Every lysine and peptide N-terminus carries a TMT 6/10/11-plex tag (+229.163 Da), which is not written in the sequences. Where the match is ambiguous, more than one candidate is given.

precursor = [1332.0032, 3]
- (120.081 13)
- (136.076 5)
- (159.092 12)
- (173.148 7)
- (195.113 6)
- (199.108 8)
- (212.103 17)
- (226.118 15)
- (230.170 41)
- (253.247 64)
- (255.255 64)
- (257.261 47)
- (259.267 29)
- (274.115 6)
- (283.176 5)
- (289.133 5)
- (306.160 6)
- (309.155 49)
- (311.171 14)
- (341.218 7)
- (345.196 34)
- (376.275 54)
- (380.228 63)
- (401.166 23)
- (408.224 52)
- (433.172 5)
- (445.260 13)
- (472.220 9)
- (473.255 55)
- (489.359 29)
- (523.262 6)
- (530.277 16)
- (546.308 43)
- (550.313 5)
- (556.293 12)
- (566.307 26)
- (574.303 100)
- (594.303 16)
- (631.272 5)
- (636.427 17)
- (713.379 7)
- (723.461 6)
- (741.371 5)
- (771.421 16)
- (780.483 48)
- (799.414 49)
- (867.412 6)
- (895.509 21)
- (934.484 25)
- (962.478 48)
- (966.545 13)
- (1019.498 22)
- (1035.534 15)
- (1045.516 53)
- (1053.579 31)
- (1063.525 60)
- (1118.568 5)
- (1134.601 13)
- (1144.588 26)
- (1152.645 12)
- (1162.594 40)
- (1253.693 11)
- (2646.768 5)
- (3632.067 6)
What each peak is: 120.08: imm F, 136.08: imm Y, 159.09: imm W, 195.11: int. PP, 199.11: int. TP, 212.10: int. PN, 226.12: int. PQ, 230.17: cleaved tag, 309.16: int. PPN, 311.17: int. PNV, 345.20: b1, 376.28: y1, 401.17: int. PTSD, 408.22: int. VPPN, 445.26: a2, 473.26: b2, 489.36: y2, 546.31: a3, 556.29: b3-18, 574.30: b3, 594.30: int. PPNVW, 636.43: y3, 723.46: y4, 741.37: int. PPNVWF, 771.42: a5, 780.48: y5, 799.41: b5, 895.51: y6, 934.48: a6, 962.48: b6, 966.55: y7, 1035.53: a7, 1045.52: b7-18, 1053.58: y8, 1063.53: b7, 1134.60: a8, 1144.59: b8-18, 1152.65: y9, 1162.59: b8, 1253.69: y10
Sequences that fit:
1) DQTPQYTVPPNVWFGSFPTSDFTVSADGSFLK [99%]
Modified residues: only the fixed ones | Chemical formula: C180[13C]8H271N39[15N]2O55 | Precursor mass error: -0.0 ppm | Source protein: DUF985 domain-containing protein (KIW84_040664, A0A9D4X603) | Organism: Pisum sativum | Measured neutral mass: 3992.988 Da | Order not shown by the fragments: P4-Q5, P9-F22

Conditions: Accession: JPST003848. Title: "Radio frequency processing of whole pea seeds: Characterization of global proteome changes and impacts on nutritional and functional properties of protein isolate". Sample organism: Lathyrus oleraceus subsp. oleraceus. Sample details: material: seed protein isolate. The protease here was trypsin. MS/MS acquired on Q Exactive.